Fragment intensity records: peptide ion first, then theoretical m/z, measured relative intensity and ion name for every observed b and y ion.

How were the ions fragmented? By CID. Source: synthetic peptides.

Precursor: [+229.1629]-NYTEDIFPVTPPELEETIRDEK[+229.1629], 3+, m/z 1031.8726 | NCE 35
344.213 ... 50 b1
376.276 ... 120 y1
445.269 ... 20 y5^2
495.793 ... 50 y6^2
505.318 ... 210 y2
507.276 ... 70 b2
560.314 ... 80 y7^2
608.324 ... 60 b3
620.345 ... 40 y3
624.835 ... 20 y8^2
681.377 ... 90 y9^2
737.367 ... 120 b4
745.899 ... 50 y10^2
776.446 ... 30 y4
794.425 ... 70 y11^2
842.951 ... 679 y12^2
852.394 ... 729 b5
889.530 ... 30 y5
893.475 ... 220 y13^2
943.009 ... 50 y14^2
965.478 ... 480 b6
990.578 ... 60 y6
991.536 ... 999 y15^2
1065.070 ... 370 y16^2
1112.546 ... 569 b7
1119.621 ... 40 y7
1121.612 ... 370 y17^2
1179.125 ... 50 y18^2
1209.599 ... 30 b8
1237.636 ... 30 b19^2
1243.647 ... 40 y19^2
1248.663 ... 40 y8
1294.171 ... 100 y20^2
1295.150 ... 260 b20^2
1308.667 ... 100 b9
1359.671 ... 100 b21^2
1361.747 ... 20 y9
1375.702 ... 130 y21^2
1409.715 ... 110 b10
1490.790 ... 20 y10
1587.843 ... 70 y11
1684.896 ... 230 y12
1732.863 ... 10 b13
1785.943 ... 40 y13
1974.990 ... 10 b15
1982.064 ... 50 y15

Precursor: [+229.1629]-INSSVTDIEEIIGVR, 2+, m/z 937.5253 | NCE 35
331.209 ... 70 y3
343.254 ... 300 b1
444.293 ... 60 y4
457.297 ... 300 b2
522.290 ... 40 y9^2
544.329 ... 230 b3
557.377 ... 370 y5
572.814 ... 50 y10^2
622.348 ... 90 y11^2
631.361 ... 370 b4
665.864 ... 50 y12^2
686.420 ... 539 y6
730.430 ... 450 b5
766.402 ... 50 y14^2
815.462 ... 240 y7
831.477 ... 270 b6
946.504 ... 999 b7
1043.573 ... 230 y9
1059.588 ... 310 b8
1144.621 ... 579 y10
1188.631 ... 320 b9
1243.689 ... 280 y11
1317.674 ... 470 b10
1330.721 ... 260 y12
1417.753 ... 270 y13
1430.758 ... 210 b11
1531.796 ... 619 y14
1543.842 ... 110 b12
1600.863 ... 60 b13
1699.932 ... 150 b14

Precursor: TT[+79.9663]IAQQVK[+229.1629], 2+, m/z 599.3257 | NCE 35
283.069 ... 20 b2
366.234 ... 40 y4^2
376.276 ... 999 y1
396.153 ... 70 b3
401.753 ... 30 y5^2
458.295 ... 80 y6^2
467.190 ... 140 b4
475.344 ... 430 y2
548.802 ... 70 y7^2
603.403 ... 100 y3
723.307 ... 90 b6
731.461 ... 220 y4
802.498 ... 380 y5
822.376 ... 140 b7
915.582 ... 50 y6

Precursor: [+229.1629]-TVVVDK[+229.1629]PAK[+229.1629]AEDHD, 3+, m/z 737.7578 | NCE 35
271.104 ... 118 y2
331.218 ... 118 b1
386.131 ... 118 y3
430.286 ... 235 b2
515.173 ... 59 y4
529.355 ... 235 b3
550.858 ... 352 b6^2
556.283 ... 118 y8^2
586.210 ... 118 y5
599.384 ... 940 b7^2
628.423 ... 235 b4
634.903 ... 118 b8^2
743.450 ... 999 b5
792.425 ... 59 y10^2
813.531 ... 118 b9^2
841.959 ... 176 y11^2
849.050 ... 118 b10^2
891.494 ... 294 y12^2
913.571 ... 176 b11^2
941.028 ... 118 y13^2
943.468 ... 118 y6
971.085 ... 587 b12^2
1014.505 ... 118 y7
1100.708 ... 59 b6
1111.558 ... 176 y8

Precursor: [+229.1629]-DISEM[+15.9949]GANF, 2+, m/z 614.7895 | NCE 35
280.129 ... 419 y2
345.197 ... 12 b1
351.166 ... 37 y3
408.188 ... 86 y4
458.281 ... 395 b2
545.313 ... 123 b3
555.223 ... 210 y5
674.356 ... 333 b4
684.266 ... 49 y6
771.298 ... 74 y7
821.391 ... 382 b5
878.413 ... 99 b6
949.450 ... 999 b7
1063.493 ... 86 b8

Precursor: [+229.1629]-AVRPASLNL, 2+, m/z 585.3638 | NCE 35
246.145 ... 30 y2
301.207 ... 40 b1
362.737 ... 20 b5^2
400.276 ... 40 b2
406.253 ... 40 b6^2
446.261 ... 30 y4
519.817 ... 999 b8^2
556.377 ... 70 b3
614.351 ... 50 y6
724.467 ... 10 b5
770.452 ... 20 y7
811.499 ... 20 b6
869.520 ... 50 y8
924.583 ... 50 b7
1038.626 ... 10 b8

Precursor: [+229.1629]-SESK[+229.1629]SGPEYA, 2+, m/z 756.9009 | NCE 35
317.202 ... 20 b1
446.245 ... 70 b2
479.214 ... 30 y4
489.287 ... 50 b5^2
490.766 ... 10 y7^2
517.798 ... 50 b6^2
533.277 ... 20 b3
534.282 ... 20 y8^2
536.235 ... 20 y5
566.324 ... 30 b7^2
598.803 ... 20 y9^2
623.267 ... 110 y6
630.845 ... 400 b8^2
712.377 ... 999 b9^2
890.535 ... 20 b4
977.567 ... 30 b5
980.525 ... 20 y7
1034.588 ... 30 b6
1067.557 ... 70 y8
1196.600 ... 20 y9

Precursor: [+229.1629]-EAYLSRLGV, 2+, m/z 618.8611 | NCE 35
175.108 ... 10 y2
288.192 ... 60 y3
322.708 ... 20 y6^2
359.213 ... 569 b1
430.250 ... 410 b2
444.293 ... 100 y4
475.269 ... 999 b6^2
531.325 ... 350 y5
560.322 ... 330 b8^2
593.313 ... 639 b3
644.409 ... 270 y6
706.397 ... 859 b4
793.429 ... 310 b5
807.472 ... 500 y7
878.509 ... 989 y8
1062.615 ... 40 b7

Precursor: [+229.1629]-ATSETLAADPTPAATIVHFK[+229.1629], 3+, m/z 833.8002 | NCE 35
376.276 ... 10 y1
436.781 ... 50 y5^2
489.287 ... 10 b3
523.344 ... 10 y2
618.330 ... 20 b4
657.393 ... 30 y10^2
660.403 ... 20 y3
719.377 ... 20 b5
763.432 ... 20 y12^2
798.951 ... 60 y13^2
872.556 ... 120 y5
891.012 ... 20 y15^2
903.498 ... 180 b7
973.603 ... 170 y6
974.536 ... 330 b8
989.028 ... 90 b18^2
1044.640 ... 80 y7
1049.573 ... 30 y18^2
1062.562 ... 90 b19^2
1089.562 ... 999 b9
1100.097 ... 20 y19^2
1115.677 ... 40 y8
1186.615 ... 10 b10
1212.730 ... 220 y9
1287.663 ... 300 b11
1313.778 ... 30 y10
1410.831 ... 70 y11
1455.753 ... 20 b13
1525.858 ... 10 y12
1526.790 ... 30 b14
1627.838 ... 10 b15
1740.922 ... 10 b16
1839.990 ... 30 b17

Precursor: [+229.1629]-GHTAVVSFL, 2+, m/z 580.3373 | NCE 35
279.170 ... 296 y2
298.671 ... 222 b4^2
348.206 ... 962 b5^2
366.202 ... 185 y3
397.740 ... 925 b6^2
424.251 ... 74 b2
441.256 ... 814 b7^2
465.271 ... 222 y4
514.790 ... 222 b8^2
525.298 ... 74 b3
564.339 ... 74 y5
596.335 ... 259 b4
695.404 ... 740 b5
794.472 ... 999 b6
881.504 ... 259 b7

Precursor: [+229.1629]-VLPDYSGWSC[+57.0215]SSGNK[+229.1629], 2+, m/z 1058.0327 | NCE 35
329.239 ... 317 b1
376.276 ... 364 y1
442.323 ... 552 b2
490.319 ... 118 y2
539.375 ... 35 b3
547.340 ... 223 y3
577.777 ... 71 y8^2
606.287 ... 106 y9^2
634.372 ... 106 y4
654.402 ... 787 b4
721.404 ... 165 y5
731.335 ... 35 y11^2
788.849 ... 118 y12^2
817.466 ... 165 b5
837.375 ... 223 y13^2
881.435 ... 235 y6
893.917 ... 188 y14^2
904.498 ... 482 b6
961.519 ... 153 b7
968.467 ... 646 y7
1147.599 ... 129 b8
1154.546 ... 200 y8
1211.568 ... 353 y9
1234.631 ... 129 b9
1298.600 ... 200 y10
1394.661 ... 35 b10
1461.663 ... 999 y11
1481.693 ... 12 b11
1568.725 ... 35 b12
1576.690 ... 47 y12
1625.747 ... 12 b13
1673.743 ... 694 y13
1739.790 ... 141 b14
1786.827 ... 259 y14